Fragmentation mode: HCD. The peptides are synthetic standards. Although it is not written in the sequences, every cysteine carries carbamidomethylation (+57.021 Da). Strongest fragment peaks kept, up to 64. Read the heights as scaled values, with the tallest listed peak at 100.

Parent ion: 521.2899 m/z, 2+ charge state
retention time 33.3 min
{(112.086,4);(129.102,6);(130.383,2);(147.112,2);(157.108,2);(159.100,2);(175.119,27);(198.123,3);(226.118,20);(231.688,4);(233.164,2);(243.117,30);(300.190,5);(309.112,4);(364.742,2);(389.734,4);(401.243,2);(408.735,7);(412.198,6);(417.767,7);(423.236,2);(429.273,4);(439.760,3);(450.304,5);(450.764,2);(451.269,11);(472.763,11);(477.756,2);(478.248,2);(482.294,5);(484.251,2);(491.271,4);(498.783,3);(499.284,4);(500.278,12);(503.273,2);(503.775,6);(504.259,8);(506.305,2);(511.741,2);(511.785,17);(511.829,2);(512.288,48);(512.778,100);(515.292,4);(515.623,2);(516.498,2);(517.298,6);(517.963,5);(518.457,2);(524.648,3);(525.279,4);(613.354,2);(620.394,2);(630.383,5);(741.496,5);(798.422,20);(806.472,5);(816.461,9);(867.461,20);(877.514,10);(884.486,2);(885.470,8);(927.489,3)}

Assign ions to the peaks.
parent-17^2+ 512.778 | parent-18^2+ 512.288 | y1 175.119 | b6 867.461 | b2 226.118 | y6^2+ 472.763 | y5 816.461 | y5^2+ 408.735 | y3 517.298 | b3 412.198 | y4 630.383 | b4 525.279 | Imm-R-17 112.086 | a2 198.123 | y6-17 927.489 | y1-18 157.108 | y4-17 613.354

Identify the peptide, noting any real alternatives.
1. PQWLWRR (good, 95%)

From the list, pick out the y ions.
y1, y3, y4, y5 and y6.